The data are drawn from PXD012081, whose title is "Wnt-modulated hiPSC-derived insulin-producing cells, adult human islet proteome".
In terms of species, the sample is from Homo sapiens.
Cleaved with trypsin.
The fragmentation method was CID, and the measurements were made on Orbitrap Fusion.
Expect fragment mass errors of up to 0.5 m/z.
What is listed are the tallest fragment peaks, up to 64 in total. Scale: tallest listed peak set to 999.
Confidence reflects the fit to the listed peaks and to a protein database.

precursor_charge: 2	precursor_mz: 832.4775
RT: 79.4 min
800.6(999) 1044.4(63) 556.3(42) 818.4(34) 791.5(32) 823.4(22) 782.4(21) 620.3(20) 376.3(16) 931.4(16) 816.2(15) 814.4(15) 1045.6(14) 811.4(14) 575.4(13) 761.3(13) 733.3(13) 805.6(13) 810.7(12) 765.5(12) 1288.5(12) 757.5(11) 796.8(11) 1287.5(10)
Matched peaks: 761.3 y5, 818.4 y6, 1044.4 y8, 620.3 b4, 823.4 p-H2O++, 1045.6 y8 isotope
Peptide call: [TMT6plex]-M[Oxidation]GADLLGSVQAK[TMT6plex]
Est. probability: 99%
Molecular formula: C66[13C]8H128N16[15N]2O22S
Calculated monoisotopic mass: 1662.9380 Da
Precursor mass error: +1.4 ppm
Matched intensity: 12%
Measured neutral mass: 1662.940 Da